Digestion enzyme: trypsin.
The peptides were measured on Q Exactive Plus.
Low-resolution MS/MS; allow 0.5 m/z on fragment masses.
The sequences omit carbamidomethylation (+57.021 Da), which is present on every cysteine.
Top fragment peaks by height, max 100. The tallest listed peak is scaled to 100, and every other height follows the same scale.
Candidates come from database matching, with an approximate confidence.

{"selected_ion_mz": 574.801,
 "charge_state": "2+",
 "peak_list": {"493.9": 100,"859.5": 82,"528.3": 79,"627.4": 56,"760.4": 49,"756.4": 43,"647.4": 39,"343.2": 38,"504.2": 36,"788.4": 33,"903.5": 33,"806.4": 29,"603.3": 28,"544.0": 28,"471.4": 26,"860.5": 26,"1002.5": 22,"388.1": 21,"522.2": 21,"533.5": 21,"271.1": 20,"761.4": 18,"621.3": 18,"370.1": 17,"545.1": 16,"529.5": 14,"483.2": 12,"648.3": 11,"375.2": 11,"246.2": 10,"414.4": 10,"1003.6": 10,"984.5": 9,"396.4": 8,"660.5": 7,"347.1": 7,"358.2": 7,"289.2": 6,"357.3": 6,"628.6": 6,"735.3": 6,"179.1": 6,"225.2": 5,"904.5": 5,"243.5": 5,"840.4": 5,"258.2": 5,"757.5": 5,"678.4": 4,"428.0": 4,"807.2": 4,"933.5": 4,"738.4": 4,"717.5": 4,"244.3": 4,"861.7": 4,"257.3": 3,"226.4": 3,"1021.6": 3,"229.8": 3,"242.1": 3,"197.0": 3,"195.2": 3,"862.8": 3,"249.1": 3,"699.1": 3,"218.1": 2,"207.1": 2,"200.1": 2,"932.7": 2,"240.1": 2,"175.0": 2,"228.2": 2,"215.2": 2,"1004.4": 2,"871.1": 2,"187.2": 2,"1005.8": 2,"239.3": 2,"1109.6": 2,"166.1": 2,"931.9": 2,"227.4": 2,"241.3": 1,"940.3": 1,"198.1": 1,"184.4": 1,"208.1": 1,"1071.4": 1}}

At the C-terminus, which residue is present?
Lysine, symbol K.

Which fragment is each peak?
528.3 y6+; 627.4 y7+; 756.4 y8+; 343.2 y3+; 504.2 b5-H2O+; 788.4 b9-H2O+; 903.5 y9+; 806.4 b9+; 603.3 b6-H2O+; 471.4 y5+; 1002.5 b11+; 522.2 b5+; 621.3 b6+; 529.5 y6+ isotope; 375.2 b4-H2O+; 246.2 y2+ or b3+; 414.4 y4+; 1003.6 b11+ isotope; 984.5 b11-H2O+; 628.6 y7+ isotope; 735.3 b8+; 904.5 y9+ isotope; 757.5 y8+ isotope; 678.4 b7+; 807.2 b9+ isotope; 738.4 y8-H2O+; 218.1 a3+

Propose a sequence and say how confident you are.
SGTFEVGGAPVK (99%)